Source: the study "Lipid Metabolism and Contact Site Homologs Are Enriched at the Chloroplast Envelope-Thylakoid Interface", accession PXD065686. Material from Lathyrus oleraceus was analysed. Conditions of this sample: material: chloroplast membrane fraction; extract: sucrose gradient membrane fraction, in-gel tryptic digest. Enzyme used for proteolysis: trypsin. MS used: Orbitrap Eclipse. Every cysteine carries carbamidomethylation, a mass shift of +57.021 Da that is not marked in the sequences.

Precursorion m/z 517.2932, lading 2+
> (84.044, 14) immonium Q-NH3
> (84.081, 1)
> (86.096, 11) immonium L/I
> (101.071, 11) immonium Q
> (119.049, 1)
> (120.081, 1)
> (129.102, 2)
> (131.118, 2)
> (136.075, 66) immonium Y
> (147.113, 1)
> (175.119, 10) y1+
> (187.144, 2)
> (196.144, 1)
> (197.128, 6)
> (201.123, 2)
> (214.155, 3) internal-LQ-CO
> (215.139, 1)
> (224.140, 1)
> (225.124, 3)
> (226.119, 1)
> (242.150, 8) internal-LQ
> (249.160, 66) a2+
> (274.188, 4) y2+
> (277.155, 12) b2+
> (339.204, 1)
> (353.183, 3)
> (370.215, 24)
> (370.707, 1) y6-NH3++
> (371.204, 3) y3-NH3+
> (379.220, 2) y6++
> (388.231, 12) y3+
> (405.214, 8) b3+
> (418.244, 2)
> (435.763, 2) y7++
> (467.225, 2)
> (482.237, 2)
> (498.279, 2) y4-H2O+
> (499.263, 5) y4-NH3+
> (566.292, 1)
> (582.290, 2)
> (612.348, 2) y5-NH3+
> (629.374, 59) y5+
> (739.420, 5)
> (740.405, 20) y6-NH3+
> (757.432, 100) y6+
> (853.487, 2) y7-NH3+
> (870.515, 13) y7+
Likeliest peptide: YLQLQNVR
Match confidence: 0.99
Mods: none | Formula: C46H76N14O13 | Calculated mass: 1032.5716 Da | Matched intensity: 87% | Species: Pisum sativum | Observed mass: 1032.572 Da